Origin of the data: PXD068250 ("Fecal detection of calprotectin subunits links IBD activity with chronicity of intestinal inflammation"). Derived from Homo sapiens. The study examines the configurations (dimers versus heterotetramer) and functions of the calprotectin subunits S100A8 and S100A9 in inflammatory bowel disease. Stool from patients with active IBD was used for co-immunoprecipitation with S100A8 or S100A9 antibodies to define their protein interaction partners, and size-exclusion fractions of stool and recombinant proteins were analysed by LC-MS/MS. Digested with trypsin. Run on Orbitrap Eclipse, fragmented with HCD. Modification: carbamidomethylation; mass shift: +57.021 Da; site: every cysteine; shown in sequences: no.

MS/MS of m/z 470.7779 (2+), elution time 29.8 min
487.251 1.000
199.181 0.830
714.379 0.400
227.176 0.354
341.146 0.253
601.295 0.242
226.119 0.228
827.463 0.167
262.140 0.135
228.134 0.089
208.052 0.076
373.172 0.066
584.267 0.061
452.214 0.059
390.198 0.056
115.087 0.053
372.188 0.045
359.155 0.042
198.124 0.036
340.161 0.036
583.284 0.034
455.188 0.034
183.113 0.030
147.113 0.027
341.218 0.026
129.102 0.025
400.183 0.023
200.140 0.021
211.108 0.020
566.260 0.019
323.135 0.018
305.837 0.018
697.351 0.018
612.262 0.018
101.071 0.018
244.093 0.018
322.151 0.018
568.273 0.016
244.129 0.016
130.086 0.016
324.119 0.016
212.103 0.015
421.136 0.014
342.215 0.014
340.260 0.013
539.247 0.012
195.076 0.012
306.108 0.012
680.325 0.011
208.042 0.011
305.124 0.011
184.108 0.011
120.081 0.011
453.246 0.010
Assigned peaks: imm Q at 101.071, y1-H2O at 129.102, y1-NH3 at 130.086, y1 at 147.113, NP-CO internal at 184.108, PQ-CO internal at 198.124, a2 at 199.181, LN-CO internal at 200.140, NP internal at 212.103, PQ internal at 226.119, b2 at 227.176, LN internal at 228.134, QD internal at 244.093, y4++ at 244.129, y2 at 262.140, NPQ internal at 340.161, b3 at 340.260, PQD internal at 341.146, LLN internal at 341.218, y3-H2O at 372.188, y3-NH3 at 373.172, y3 at 390.198, LNPQ internal at 453.246, NPQD internal at 455.188, y4 at 487.251, y5-H2O at 583.284, y5-NH3 at 584.267, y5 at 601.295, y6-NH3 at 697.351, y6 at 714.379, y7 at 827.463
Likeliest peptide: ILLNPQDK 0.99
Mods: none; Calculated mass: 939.5389 Da; Precursor error: +2.5 ppm; Intensity explained: 89%; Bond coverage: 7 of 7; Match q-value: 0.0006; Protein match: Polymeric immunoglobulin receptor (PIGR, P01833); Protein positions: 297-304; Protein's organism: Homo sapiens; Observed mass: 939.541 Da; Stretches of unproven order: none